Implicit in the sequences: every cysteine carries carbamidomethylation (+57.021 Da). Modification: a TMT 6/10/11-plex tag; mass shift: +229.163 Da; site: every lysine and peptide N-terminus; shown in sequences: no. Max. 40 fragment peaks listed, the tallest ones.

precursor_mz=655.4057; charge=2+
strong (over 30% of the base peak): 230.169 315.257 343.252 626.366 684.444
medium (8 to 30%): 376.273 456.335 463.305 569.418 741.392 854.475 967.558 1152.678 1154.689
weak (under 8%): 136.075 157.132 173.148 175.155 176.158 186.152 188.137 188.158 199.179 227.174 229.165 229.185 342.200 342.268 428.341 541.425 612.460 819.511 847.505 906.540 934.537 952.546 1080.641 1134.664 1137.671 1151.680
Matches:
1) ILLDYSK (medium, 70%)
2) ILDLYSK (very low, 5%)
These differ by one swap of neighbours.
Fragment annotation under the best match: imm. Y 136.075, internal LL-CO 199.179, internal LL 227.174, whole tag 230.169, a1 315.257, internal LLD 342.200, b1 343.252, y1 376.273, a2 428.341, b2 456.335, y2 463.305, a3 541.425, b3 569.418, y3 626.366, b4 684.444, y4 741.392, a5 819.511, b5 847.505, y5 854.475, a6 906.540, b6 934.537, y6 967.558

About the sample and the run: Cleaved with trypsin. Peptide fragmentation: HCD.